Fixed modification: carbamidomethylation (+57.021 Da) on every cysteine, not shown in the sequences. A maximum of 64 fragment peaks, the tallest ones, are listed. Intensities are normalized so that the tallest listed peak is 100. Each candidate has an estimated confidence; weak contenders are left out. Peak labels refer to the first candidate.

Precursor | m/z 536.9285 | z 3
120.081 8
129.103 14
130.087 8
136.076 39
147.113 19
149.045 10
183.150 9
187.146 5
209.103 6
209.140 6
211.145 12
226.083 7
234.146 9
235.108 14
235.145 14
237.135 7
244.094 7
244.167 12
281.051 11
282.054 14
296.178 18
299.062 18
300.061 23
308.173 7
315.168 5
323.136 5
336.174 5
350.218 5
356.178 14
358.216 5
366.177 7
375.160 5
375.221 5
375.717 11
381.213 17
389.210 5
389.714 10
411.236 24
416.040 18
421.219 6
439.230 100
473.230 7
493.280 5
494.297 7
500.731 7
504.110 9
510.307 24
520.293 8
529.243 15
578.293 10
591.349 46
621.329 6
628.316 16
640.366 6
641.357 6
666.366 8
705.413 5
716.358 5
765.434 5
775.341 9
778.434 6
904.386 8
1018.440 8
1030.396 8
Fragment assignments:
- immonium F, 120.081
- y1-H2O, 129.103
- y1-NH3, 130.087
- immonium Y, 136.076
- y1, 147.113
- y2, 234.146
- a2, 235.145
- y5++, 296.178
- PLF internal, 358.216
- VHE internal, 366.177
- y3, 381.213
- y4, 494.297
- b4, 529.243
- y5, 591.349
- b5, 628.316
- b6, 775.341
- b7, 904.386
- b8, 1018.440
Sequence: YVHEVM[+15.9949]ENPLFSK
Match probability: 99%
PTMs: oxidation on M6; Formula: C73H109N17O22S; Bonds covered: 9 of 12; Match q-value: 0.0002; Protein: Mannitol 2-dehydrogenase (AO090011000230, Q2U100); Protein positions: 329-341; Protein's organism: Aspergillus oryzae; Observed mass: 1607.764 Da

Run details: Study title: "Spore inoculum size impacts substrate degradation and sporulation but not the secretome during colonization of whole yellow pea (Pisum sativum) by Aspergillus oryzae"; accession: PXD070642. Organisms in this study: Lathyrus oleraceus and Aspergillus oryzae RIB40. Conditions of this sample: material: aqueous extract of colonized pea; time: 7 days; medium: whole yellow pea (solid-state fermentation). The peptides come from proteins digested with trypsin. Spectrometer: Orbitrap Exploris 480.